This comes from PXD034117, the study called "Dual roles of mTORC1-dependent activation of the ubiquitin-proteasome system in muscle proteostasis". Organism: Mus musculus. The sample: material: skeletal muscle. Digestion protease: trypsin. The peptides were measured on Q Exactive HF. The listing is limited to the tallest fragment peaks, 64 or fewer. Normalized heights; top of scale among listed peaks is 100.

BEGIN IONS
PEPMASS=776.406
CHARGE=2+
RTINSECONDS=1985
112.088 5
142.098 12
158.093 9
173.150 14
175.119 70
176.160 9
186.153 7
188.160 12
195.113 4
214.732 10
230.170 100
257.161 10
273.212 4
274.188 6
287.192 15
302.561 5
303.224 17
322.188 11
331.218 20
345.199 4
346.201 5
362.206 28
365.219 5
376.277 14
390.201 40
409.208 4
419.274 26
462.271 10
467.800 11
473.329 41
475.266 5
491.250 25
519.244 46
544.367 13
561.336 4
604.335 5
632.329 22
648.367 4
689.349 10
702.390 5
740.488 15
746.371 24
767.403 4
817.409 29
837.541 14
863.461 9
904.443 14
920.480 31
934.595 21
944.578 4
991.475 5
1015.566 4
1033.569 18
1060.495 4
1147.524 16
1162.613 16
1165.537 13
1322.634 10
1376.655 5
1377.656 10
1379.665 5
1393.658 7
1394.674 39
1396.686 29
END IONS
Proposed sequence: [TMT6plex]-C[Carbamidomethyl]EIGGASSSSIVR
Certainty: 99%
Monoisotopic mass: 1550.7925 Da; Intensity explained: 56%; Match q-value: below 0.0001; Species: Mus musculus; Stretches of unproven order: none
Fragment ions: 112.088 (Imm-R-17), 158.093 (y1-17), 175.119 (y1), 230.170 (intact tag), 257.161 (y2-17), 274.188 (y2), 362.206 (a1), 390.201 (b1), 491.250 (a2), 519.244 (b2), 561.336 (y5), 604.335 (a3), 632.329 (b3), 648.367 (y6), 689.349 (b4), 746.371 (b5), 767.403 (prec-18^2), 817.409 (b6), 863.461 (y9), 904.443 (b7), 920.480 (y10), 991.475 (b8), 1033.569 (y11), 1060.495 (b9-18), 1147.524 (b10-18), 1162.613 (y12), 1165.537 (b10)